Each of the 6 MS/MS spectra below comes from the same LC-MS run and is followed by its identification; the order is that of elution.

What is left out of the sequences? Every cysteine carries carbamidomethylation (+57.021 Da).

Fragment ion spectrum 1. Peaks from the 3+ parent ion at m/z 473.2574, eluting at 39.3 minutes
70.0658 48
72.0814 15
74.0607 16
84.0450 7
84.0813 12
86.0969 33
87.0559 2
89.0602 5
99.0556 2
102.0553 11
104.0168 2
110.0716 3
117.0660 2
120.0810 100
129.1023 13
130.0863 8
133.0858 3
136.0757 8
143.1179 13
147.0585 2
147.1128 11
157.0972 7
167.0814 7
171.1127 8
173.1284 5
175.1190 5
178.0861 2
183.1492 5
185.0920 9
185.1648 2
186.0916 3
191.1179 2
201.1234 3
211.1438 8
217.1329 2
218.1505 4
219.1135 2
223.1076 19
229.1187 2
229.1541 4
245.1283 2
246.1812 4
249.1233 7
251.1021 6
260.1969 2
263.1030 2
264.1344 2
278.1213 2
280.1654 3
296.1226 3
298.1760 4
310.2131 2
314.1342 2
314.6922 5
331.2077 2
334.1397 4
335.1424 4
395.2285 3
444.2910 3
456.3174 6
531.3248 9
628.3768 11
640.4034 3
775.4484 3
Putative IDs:
1. SYLPSETPSPLVK (90%)
Matched intensity: 47%; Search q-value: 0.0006; Neutral mass: 1416.750 Da
Fragment ions:
70.0658 48 imm P
72.0814 15 imm V
74.0607 16 y1^2+
84.0450 7 imm E-H2O
84.0813 12 imm K-NH3
86.0969 33 imm L/I
87.0559 2 unassigned
89.0602 5 unassigned
99.0556 2 unassigned
102.0553 11 imm E
104.0168 2 unassigned
110.0716 3 unassigned
117.0660 2 unassigned
120.0810 100 unassigned
129.1023 13 y1-H2O
130.0863 8 y1-NH3
133.0858 3 unassigned
136.0757 8 imm Y
143.1179 13 unassigned
147.0585 2 unassigned
147.1128 11 y1
157.0972 7 unassigned
167.0814 7 unassigned
171.1127 8 unassigned
173.1284 5 unassigned
175.1190 5 unassigned
178.0861 2 unassigned
183.1492 5 unassigned
185.0920 9 unassigned
185.1648 2 unassigned
186.0916 3 unassigned
191.1179 2 unassigned
201.1234 3 unassigned
211.1438 8 unassigned
217.1329 2 unassigned
218.1505 4 unassigned
219.1135 2 unassigned
223.1076 19 a2
229.1187 2 unassigned
229.1541 4 y2-NH3
245.1283 2 unassigned
246.1812 4 y2
249.1233 7 unassigned
251.1021 6 b2
260.1969 2 unassigned
263.1030 2 unassigned
264.1344 2 unassigned
278.1213 2 unassigned
280.1654 3 internal LPS-H2O
296.1226 3 internal PSE-H2O
298.1760 4 internal LPS
310.2131 2 internal PLV
314.1342 2 internal PSE
314.6922 5 unassigned
331.2077 2 unassigned
334.1397 4 unassigned
335.1424 4 unassigned
395.2285 3 internal PSPL
444.2910 3 unassigned
456.3174 6 y4
531.3248 9 unassigned
628.3768 11 unassigned
640.4034 3 y6
775.4484 3 unassigned

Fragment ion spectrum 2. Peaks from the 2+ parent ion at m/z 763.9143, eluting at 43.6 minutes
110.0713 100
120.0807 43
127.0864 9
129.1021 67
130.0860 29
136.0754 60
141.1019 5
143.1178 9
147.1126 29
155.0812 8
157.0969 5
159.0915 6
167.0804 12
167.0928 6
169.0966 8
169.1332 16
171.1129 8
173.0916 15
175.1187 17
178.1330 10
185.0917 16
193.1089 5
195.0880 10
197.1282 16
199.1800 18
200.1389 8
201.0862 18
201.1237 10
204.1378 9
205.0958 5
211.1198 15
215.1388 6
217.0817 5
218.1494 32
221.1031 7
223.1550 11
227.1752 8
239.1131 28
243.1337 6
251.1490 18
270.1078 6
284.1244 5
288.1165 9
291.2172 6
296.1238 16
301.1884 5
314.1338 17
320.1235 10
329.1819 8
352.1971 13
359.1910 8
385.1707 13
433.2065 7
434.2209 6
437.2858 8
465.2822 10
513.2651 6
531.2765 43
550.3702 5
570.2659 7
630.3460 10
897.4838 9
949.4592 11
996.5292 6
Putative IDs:
1. LLTHLGFDVPSEAK (99%)
Matched intensity: 57%; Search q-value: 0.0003; Neutral mass: 1525.814 Da
Fragment ions:
110.0713 100 imm H
120.0807 43 imm F
127.0864 9 unassigned
129.1021 67 y1-H2O
130.0860 29 y1-NH3
136.0754 60 unassigned
141.1019 5 unassigned
143.1178 9 unassigned
147.1126 29 y1
155.0812 8 unassigned
157.0969 5 unassigned
159.0915 6 unassigned
167.0804 12 unassigned
167.0928 6 unassigned
169.0966 8 unassigned
169.1332 16 unassigned
171.1129 8 unassigned
173.0916 15 unassigned
175.1187 17 unassigned
178.1330 10 unassigned
185.0917 16 unassigned
193.1089 5 unassigned
195.0880 10 unassigned
197.1282 16 unassigned
199.1800 18 a2
200.1389 8 y2-H2O
201.0862 18 unassigned
201.1237 10 y2-NH3
204.1378 9 unassigned
205.0958 5 unassigned
211.1198 15 unassigned
215.1388 6 unassigned
217.0817 5 unassigned
218.1494 32 y2
221.1031 7 unassigned
223.1550 11 unassigned
227.1752 8 b2
239.1131 28 unassigned
243.1337 6 unassigned
251.1490 18 unassigned
270.1078 6 internal SEA-H2O
284.1244 5 unassigned
288.1165 9 internal SEA
291.2172 6 unassigned
296.1238 16 internal PSE-H2O
301.1884 5 unassigned
314.1338 17 internal PSE
320.1235 10 internal GFD
329.1819 8 y3-H2O
352.1971 13 internal LTH
359.1910 8 unassigned
385.1707 13 internal PSEA
433.2065 7 internal LGFD
434.2209 6 y4
437.2858 8 a4
465.2822 10 b4
513.2651 6 y5-H2O
531.2765 43 y5
550.3702 5 unassigned
570.2659 7 unassigned
630.3460 10 y6
897.4838 9 b8
949.4592 11 y9
996.5292 6 unassigned

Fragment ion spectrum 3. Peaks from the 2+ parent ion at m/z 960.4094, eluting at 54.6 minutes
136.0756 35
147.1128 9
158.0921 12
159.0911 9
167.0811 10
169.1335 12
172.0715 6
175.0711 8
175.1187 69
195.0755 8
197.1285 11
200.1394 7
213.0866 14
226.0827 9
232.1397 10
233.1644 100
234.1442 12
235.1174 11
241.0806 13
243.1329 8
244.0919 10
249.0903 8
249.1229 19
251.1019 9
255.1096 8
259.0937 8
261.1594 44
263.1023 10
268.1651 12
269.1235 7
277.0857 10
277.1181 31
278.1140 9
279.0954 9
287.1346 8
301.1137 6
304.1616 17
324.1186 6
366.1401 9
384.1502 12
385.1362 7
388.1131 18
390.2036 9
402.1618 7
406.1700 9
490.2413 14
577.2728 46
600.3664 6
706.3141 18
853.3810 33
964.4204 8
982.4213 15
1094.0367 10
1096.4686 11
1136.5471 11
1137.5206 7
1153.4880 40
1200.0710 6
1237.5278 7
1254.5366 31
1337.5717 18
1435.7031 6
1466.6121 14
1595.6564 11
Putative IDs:
1. LFEEM[+15.9949]TGNEFESWER (99%)
Matched intensity: 66%; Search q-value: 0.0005; Neutral mass: 1918.804 Da
Fragment ions:
136.0756 35 unassigned
147.1128 9 unassigned
158.0921 12 y1-NH3
159.0911 9 imm W
167.0811 10 unassigned
169.1335 12 unassigned
172.0715 6 internal GN
175.0711 8 unassigned
175.1187 69 y1
195.0755 8 unassigned
197.1285 11 unassigned
200.1394 7 unassigned
213.0866 14 unassigned
226.0827 9 internal NE-H2O
232.1397 10 unassigned
233.1644 100 a2
234.1442 12 unassigned
235.1174 11 unassigned
241.0806 13 internal EE-H2O
243.1329 8 unassigned
244.0919 10 internal NE
249.0903 8 internal M[+15.9949]T
249.1229 19 internal FE-CO
251.1019 9 unassigned
255.1096 8 unassigned
259.0937 8 internal EE
261.1594 44 b2
263.1023 10 unassigned
268.1651 12 unassigned
269.1235 7 unassigned
277.0857 10 internal EM[+15.9949]
277.1181 31 internal FE
278.1140 9 unassigned
279.0954 9 unassigned
287.1346 8 y2-NH3
301.1137 6 internal GNE
304.1616 17 y2
324.1186 6 unassigned
366.1401 9 unassigned
384.1502 12 unassigned
385.1362 7 unassigned
388.1131 18 unassigned
390.2036 9 b3
402.1618 7 internal TGNE
406.1700 9 unassigned
490.2413 14 y3
577.2728 46 y4
600.3664 6 unassigned
706.3141 18 y5
853.3810 33 y6
964.4204 8 y7-H2O
982.4213 15 y7
1094.0367 10 unassigned
1096.4686 11 y8
1136.5471 11 unassigned
1137.5206 7 unassigned
1153.4880 40 y9
1200.0710 6 unassigned
1237.5278 7 unassigned
1254.5366 31 y10
1337.5717 18 y11-CH4SO
1435.7031 6 unassigned
1466.6121 14 y12-CH4SO
1595.6564 11 y13-CH4SO

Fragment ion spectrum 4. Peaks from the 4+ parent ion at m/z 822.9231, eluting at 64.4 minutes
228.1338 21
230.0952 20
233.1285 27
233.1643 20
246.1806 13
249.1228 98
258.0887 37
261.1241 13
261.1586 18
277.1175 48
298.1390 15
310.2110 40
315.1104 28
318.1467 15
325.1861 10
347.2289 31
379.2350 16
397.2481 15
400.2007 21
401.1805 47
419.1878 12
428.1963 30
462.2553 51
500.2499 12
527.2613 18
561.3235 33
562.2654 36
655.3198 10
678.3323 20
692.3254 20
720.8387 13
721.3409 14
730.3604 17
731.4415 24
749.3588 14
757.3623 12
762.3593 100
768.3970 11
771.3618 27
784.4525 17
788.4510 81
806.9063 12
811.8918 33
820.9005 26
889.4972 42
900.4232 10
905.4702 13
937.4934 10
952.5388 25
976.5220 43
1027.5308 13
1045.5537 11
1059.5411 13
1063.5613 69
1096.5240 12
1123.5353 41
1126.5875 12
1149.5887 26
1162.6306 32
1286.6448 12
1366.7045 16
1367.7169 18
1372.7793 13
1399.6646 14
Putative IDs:
1. FEPCGLVQLHAM[+15.9949]PYGTVPIVSSTGGLVDTVK (90%)
Matched intensity: 44%; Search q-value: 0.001; Neutral mass: 3287.663 Da
Fragment ions:
228.1338 21 internal GGL
230.0952 20 unassigned
233.1285 27 unassigned
233.1643 20 unassigned
246.1806 13 y2
249.1228 98 a2
258.0887 37 unassigned
261.1241 13 unassigned
261.1586 18 unassigned
277.1175 48 b2
298.1390 15 unassigned
310.2110 40 internal VPI
315.1104 28 internal PCG
318.1467 15 internal PYG
325.1861 10 unassigned
347.2289 31 y3
379.2350 16 unassigned
397.2481 15 unassigned
400.2007 21 unassigned
401.1805 47 unassigned
419.1878 12 unassigned
428.1963 30 internal PCGL
462.2553 51 y4
500.2499 12 unassigned
527.2613 18 internal PCGLV
561.3235 33 y5
562.2654 36 unassigned
655.3198 10 internal PCGLVQ
678.3323 20 unassigned
692.3254 20 unassigned
720.8387 13 unassigned
721.3409 14 unassigned
730.3604 17 unassigned
731.4415 24 unassigned
749.3588 14 unassigned
757.3623 12 unassigned
762.3593 100 unassigned
768.3970 11 unassigned
771.3618 27 unassigned
784.4525 17 unassigned
788.4510 81 y8
806.9063 12 unassigned
811.8918 33 unassigned
820.9005 26 unassigned
889.4972 42 y9
900.4232 10 b16-H2O^2+
905.4702 13 unassigned
937.4934 10 unassigned
952.5388 25 unassigned
976.5220 43 y10
1027.5308 13 unassigned
1045.5537 11 y11-H2O
1059.5411 13 unassigned
1063.5613 69 y11
1096.5240 12 unassigned
1123.5353 41 unassigned
1126.5875 12 unassigned
1149.5887 26 unassigned
1162.6306 32 y12
1286.6448 12 unassigned
1366.7045 16 unassigned
1367.7169 18 unassigned
1372.7793 13 unassigned
1399.6646 14 unassigned

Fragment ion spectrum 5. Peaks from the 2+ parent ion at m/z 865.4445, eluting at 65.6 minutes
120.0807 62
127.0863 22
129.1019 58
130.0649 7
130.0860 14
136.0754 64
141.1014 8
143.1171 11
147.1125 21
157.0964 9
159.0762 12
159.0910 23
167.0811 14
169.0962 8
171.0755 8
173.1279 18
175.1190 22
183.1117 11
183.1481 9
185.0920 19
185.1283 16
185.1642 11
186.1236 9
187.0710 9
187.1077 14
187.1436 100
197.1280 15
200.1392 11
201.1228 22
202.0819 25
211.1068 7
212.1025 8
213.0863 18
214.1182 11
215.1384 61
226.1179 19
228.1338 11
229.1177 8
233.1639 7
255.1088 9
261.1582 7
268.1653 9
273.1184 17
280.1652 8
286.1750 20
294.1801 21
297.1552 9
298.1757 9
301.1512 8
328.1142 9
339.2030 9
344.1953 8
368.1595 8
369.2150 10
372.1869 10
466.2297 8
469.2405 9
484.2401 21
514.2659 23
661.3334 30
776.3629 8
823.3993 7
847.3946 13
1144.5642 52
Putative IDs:
1. TLASNVPSLADFGYFK (99%)
Matched intensity: 75%; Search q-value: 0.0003; Neutral mass: 1728.874 Da
Fragment ions:
120.0807 62 imm F
127.0863 22 unassigned
129.1019 58 y1-H2O
130.0649 7 unassigned
130.0860 14 y1-NH3
136.0754 64 imm Y
141.1014 8 unassigned
143.1171 11 unassigned
147.1125 21 y1
157.0964 9 internal PS-CO
159.0762 12 internal AS
159.0910 23 unassigned
167.0811 14 internal PS-H2O
169.0962 8 unassigned
171.0755 8 unassigned
173.1279 18 internal SL-CO
175.1190 22 unassigned
183.1117 11 internal SL-H2O
183.1481 9 unassigned
185.0920 19 internal PS
185.1283 16 internal LA
185.1642 11 unassigned
186.1236 9 internal NV-CO
187.0710 9 internal AD
187.1077 14 unassigned
187.1436 100 a2
197.1280 15 b2-H2O
200.1392 11 unassigned
201.1228 22 internal SL
202.0819 25 internal SN
211.1068 7 unassigned
212.1025 8 unassigned
213.0863 18 unassigned
214.1182 11 internal NV
215.1384 61 b2
226.1179 19 unassigned
228.1338 11 unassigned
229.1177 8 unassigned
233.1639 7 unassigned
255.1088 9 internal ASN-H2O
261.1582 7 unassigned
268.1653 9 b3-H2O
273.1184 17 internal ASN
280.1652 8 internal PSL-H2O
286.1750 20 b3
294.1801 21 y2
297.1552 9 unassigned
298.1757 9 internal PSL
301.1512 8 internal SNV
328.1142 9 unassigned
339.2030 9 unassigned
344.1953 8 unassigned
368.1595 8 internal FGY
369.2150 10 internal PSLA
372.1869 10 internal ASNV
466.2297 8 unassigned
469.2405 9 b5-H2O
484.2401 21 internal PSLAD
514.2659 23 y4
661.3334 30 y5
776.3629 8 y6
823.3993 7 unassigned
847.3946 13 y7
1144.5642 52 y10

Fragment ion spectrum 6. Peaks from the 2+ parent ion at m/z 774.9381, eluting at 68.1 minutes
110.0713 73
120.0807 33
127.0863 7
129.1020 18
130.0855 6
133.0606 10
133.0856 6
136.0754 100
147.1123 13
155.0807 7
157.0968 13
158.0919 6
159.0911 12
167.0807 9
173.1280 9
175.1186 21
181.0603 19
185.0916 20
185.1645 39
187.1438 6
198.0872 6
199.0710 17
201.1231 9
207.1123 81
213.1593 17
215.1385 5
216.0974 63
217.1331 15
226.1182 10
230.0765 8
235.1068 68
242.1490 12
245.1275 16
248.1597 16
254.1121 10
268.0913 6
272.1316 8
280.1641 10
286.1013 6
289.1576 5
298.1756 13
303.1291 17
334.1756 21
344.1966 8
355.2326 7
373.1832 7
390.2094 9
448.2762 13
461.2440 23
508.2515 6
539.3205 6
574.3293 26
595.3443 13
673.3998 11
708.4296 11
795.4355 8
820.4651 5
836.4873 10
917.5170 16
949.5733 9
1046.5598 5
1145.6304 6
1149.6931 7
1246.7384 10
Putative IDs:
1. SQSPSLLQLFSLTK (99%)
Matched intensity: 28%; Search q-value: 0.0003; Neutral mass: 1547.862 Da
Fragment ions:
110.0713 73 unassigned
120.0807 33 imm F
127.0863 7 unassigned
129.1020 18 y1-H2O
130.0855 6 y1-NH3
133.0606 10 unassigned
133.0856 6 unassigned
136.0754 100 unassigned
147.1123 13 y1
155.0807 7 unassigned
157.0968 13 unassigned
158.0919 6 unassigned
159.0911 12 unassigned
167.0807 9 unassigned
173.1280 9 unassigned
175.1186 21 unassigned
181.0603 19 unassigned
185.0916 20 unassigned
185.1645 39 unassigned
187.1438 6 unassigned
198.0872 6 b2-H2O
199.0710 17 b2-NH3
201.1231 9 unassigned
207.1123 81 unassigned
213.1593 17 unassigned
215.1385 5 unassigned
216.0974 63 b2
217.1331 15 unassigned
226.1182 10 unassigned
230.0765 8 unassigned
235.1068 68 unassigned
242.1490 12 unassigned
245.1275 16 unassigned
248.1597 16 y2
254.1121 10 unassigned
268.0913 6 unassigned
272.1316 8 unassigned
280.1641 10 internal PSL-H2O
286.1013 6 b3-NH3
289.1576 5 unassigned
298.1756 13 internal PSL
303.1291 17 b3
334.1756 21 unassigned
344.1966 8 unassigned
355.2326 7 internal LLQ
373.1832 7 unassigned
390.2094 9 unassigned
448.2762 13 y4
461.2440 23 unassigned
508.2515 6 unassigned
539.3205 6 internal PSLLQ
574.3293 26 unassigned
595.3443 13 y5
673.3998 11 unassigned
708.4296 11 y6
795.4355 8 unassigned
820.4651 5 unassigned
836.4873 10 y7
917.5170 16 unassigned
949.5733 9 y8
1046.5598 5 unassigned
1145.6304 6 unassigned
1149.6931 7 y10
1246.7384 10 y11

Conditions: The protease used was trypsin. Note that fragmentation was by HCD.